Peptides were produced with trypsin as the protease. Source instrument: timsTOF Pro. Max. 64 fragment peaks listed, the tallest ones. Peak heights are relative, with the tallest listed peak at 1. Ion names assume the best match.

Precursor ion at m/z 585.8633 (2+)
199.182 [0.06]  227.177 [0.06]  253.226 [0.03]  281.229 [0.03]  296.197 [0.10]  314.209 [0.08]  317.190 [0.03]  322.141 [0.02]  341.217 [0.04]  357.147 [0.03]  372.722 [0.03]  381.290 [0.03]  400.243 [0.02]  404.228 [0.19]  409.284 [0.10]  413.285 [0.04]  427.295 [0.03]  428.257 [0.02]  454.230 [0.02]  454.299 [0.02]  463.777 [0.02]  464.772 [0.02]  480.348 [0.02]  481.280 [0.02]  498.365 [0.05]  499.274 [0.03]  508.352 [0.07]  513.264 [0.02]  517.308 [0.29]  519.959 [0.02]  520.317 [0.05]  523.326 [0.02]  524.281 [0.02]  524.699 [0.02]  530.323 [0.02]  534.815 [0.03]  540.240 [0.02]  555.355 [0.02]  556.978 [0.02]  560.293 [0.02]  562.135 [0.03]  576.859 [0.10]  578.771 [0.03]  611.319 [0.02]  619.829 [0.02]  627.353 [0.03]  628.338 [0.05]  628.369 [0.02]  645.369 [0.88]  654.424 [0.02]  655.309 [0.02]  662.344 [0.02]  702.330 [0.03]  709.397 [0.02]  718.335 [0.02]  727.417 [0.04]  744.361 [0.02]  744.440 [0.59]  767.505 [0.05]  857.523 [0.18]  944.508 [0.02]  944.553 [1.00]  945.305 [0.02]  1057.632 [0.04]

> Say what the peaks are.
m/z 317.190: y3
m/z 404.228: y4
m/z 517.308: y5
m/z 645.369: y6
m/z 744.440: y7
m/z 372.722: y7++
m/z 857.523: y8
m/z 944.553: y9
m/z 1057.632: y10
m/z 227.177: b2
m/z 314.209: b3
m/z 427.295: b4
m/z 654.424: b6
m/z 767.505: b7
m/z 627.353: y6-H2O
m/z 628.338: y6-NH3
m/z 727.417: y7-NH3
m/z 463.777: y9-H2O++
m/z 520.317: y10-H2O++
m/z 296.197: b3-H2O
m/z 409.284: b4-H2O
m/z 508.352: b5-H2O
m/z 199.182: a2
m/z 576.859: prec-H2O++
m/z 341.217: LVQ internal

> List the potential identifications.
1. LLSLVQLSAAR	confident

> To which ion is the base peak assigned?
Ion: y9. m/z: 944.553. Corresponds to the last 9 residues (SLVQLSAAR), charge 1+.

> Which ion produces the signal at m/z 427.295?
m/z 427.295 is b4: the first 4 residues (LLSL), charge 1+.